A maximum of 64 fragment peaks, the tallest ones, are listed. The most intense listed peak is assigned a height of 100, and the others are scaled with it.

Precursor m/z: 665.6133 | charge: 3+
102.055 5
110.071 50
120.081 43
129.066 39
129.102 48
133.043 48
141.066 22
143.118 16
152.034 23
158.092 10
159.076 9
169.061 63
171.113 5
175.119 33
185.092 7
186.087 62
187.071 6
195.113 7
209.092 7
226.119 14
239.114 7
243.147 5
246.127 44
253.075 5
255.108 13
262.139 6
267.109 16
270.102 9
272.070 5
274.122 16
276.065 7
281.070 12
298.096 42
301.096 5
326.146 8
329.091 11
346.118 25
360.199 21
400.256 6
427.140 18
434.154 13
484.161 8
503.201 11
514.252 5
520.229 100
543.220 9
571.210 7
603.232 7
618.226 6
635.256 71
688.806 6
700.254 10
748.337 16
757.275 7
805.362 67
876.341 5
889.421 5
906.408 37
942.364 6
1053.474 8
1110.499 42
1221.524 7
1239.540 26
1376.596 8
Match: GQC[Carbamidomethyl]IC[Carbamidomethyl]HEGFTGLDC[Carbamidomethyl]GQR
P(correct): 99%
Could also be: none in contention
Modified residues: carbamidomethylation on C3, carbamidomethylation on C5 and carbamidomethylation on C14
Elemental formula: C79H123N27O28S3
Backbone bonds with an ion: 13 of 16
From protein: Tenascin (Tnc, Q80YX1)
Protein positions: 576-592
Stretches of unproven order: G1-Q2, I4-C5, G15-Q16
Identified fragments: 102.055 = immonium E; 110.071 = immonium H; 120.081 = immonium F; 133.043 = immonium C(cam); 141.066 = TG-H2O internal; 143.118 = GL-CO internal; 158.092 = a2; 159.076 = TG internal; 169.061 = b2-NH3; 171.113 = GL internal; 175.119 = y1; 186.087 = b2; 187.071 = EG internal; 239.114 = HE-CO internal; 246.127 = C[Carbamidomethyl]I-CO internal; 267.109 = HE internal; 270.102 = C[Carbamidomethyl]H-CO internal; 274.122 = C[Carbamidomethyl]I internal; 276.065 = DC[Carbamidomethyl] internal; 298.096 = C[Carbamidomethyl]H internal; 329.091 = b3-NH3; 346.118 = b3; 360.199 = y3; 427.140 = C[Carbamidomethyl]HE internal; 434.154 = C[Carbamidomethyl]IC[Carbamidomethyl] internal; 484.161 = C[Carbamidomethyl]HEG internal; 503.201 = y4-NH3; 520.229 = y4; 571.210 = C[Carbamidomethyl]IC[Carbamidomethyl]H internal; 618.226 = y5-NH3; 635.256 = y5; 688.806 = y12++; 748.337 = y6; 805.362 = y7; 906.408 = y8; 1053.474 = y9; 1110.499 = y10; 1221.524 = y11-H2O; 1239.540 = y11; 1376.596 = y12

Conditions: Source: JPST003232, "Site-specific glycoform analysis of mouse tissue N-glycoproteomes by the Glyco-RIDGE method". Sample source (organism): Mus musculus. The study maps site-specific N-glycoforms across six mouse tissues (kidney, liver, pancreas, spleen, stomach, testis) to compare glycan heterogeneity between tissues. It uses an MS1-based glycopeptide detection method (Glyco-RIDGE). Glycopeptides were desialylated and some were fractionated on reversed-phase (ODS) before LC-MS. Cleavage enzyme: trypsin. Instrument = LTQ Orbitrap Velos.